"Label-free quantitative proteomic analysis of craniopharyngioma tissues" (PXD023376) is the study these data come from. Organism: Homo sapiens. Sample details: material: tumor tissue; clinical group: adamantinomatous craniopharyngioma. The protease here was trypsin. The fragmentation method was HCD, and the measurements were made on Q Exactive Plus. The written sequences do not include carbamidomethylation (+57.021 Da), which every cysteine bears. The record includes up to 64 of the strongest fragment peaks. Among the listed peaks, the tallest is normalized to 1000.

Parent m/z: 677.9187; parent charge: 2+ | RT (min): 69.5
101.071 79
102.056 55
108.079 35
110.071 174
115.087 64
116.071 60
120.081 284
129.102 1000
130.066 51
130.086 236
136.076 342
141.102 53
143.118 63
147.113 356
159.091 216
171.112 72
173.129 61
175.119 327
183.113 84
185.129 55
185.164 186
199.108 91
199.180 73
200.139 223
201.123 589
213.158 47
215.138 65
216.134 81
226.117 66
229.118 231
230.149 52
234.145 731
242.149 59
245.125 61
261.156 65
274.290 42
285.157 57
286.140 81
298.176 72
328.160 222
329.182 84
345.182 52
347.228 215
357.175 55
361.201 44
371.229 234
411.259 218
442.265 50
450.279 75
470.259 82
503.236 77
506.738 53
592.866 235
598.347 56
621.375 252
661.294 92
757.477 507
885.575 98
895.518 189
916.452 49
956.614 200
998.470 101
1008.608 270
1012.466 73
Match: LGN(+0.98)LAKPTVIISK (confidence 98%)
Modifications: deamidation on N3; Calculated mass: 1353.8232 Da; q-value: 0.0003; Protein match: Myelin P2 protein (PMP2, P02689); Protein positions: 33-45; Taxon: Homo sapiens; Observed mass: 1353.823 Da
Matched peaks:
m/z 147.113: y1
m/z 234.145: y2
m/z 347.228: y3
m/z 757.477: y7
m/z 885.575: y8
m/z 956.614: y9
m/z 592.866: y11^2+
m/z 621.375: y12^2+
m/z 171.112: b2
m/z 286.140: b3
m/z 470.259: b5
m/z 598.347: b6
m/z 895.518: b9
m/z 1008.608: b10
m/z 129.102: y1-H2O
m/z 130.086: y1-NH3
m/z 216.134: y2-H2O
m/z 143.118: a2
m/z 442.265: a5
m/z 298.176: int PTV
m/z 357.175: int GN(+0.98)LA
m/z 411.259: int PTVI